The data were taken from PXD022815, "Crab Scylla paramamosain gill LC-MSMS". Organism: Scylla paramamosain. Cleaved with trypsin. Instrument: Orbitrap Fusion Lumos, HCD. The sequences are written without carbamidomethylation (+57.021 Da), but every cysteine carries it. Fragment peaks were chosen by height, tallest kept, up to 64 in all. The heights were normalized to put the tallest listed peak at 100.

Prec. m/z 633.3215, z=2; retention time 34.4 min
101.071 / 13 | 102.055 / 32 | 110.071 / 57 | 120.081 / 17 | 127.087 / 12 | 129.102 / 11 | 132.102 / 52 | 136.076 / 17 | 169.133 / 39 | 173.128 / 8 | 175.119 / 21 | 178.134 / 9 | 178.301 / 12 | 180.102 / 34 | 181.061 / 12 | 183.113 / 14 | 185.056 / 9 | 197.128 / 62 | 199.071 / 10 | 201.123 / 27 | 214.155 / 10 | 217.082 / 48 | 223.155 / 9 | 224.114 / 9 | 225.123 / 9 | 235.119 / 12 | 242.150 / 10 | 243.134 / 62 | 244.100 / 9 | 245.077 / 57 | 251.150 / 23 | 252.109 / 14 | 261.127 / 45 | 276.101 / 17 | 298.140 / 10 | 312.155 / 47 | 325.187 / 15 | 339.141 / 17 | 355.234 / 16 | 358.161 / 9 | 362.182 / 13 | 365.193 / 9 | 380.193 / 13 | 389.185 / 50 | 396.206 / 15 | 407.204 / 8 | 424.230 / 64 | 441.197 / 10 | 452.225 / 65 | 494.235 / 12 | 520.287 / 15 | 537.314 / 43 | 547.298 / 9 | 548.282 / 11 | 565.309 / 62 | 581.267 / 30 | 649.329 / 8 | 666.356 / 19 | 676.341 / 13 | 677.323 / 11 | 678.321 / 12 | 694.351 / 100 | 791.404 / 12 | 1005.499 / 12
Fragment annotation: y1 132.102; b2 201.123; b4 452.225; b5 565.309; b6 694.351; b7 791.404; b7^2 396.206; b9 1005.499; y2-H2O 243.134; y3-H2O 358.161; b2-H2O 183.113; b3-NH3 298.140; b5-H2O 547.298; b5-NH3 548.282; b6-H2O 676.341; b6-NH3 677.323; a2 173.128; a4 424.230; a5 537.314; a6 666.356; internal-PVD 312.155; internal-SNH 339.141; internal-HLE-H2O 362.182; internal-NHL 365.193; internal-HLE 380.193; internal-EPVD 441.197; internal-NHLE 494.235; E immonium 102.055; H immonium 110.071
Proposed sequence: LSNHLEPVDEL (0.99)
Modifications: none | Elemental formula: C55H88N14O20 | Calculated monoisotopic mass: 1264.6299 Da | Explained intensity: 54% | Bond coverage: 7 of 10 | Source protein: Tyrosinase copper-binding domain-containing protein (O3P69_015327, A0AAW0T520) | Location: 253-263 | Protein's organism: Scylla paramamosain | Precursor neutral mass: 1264.628 Da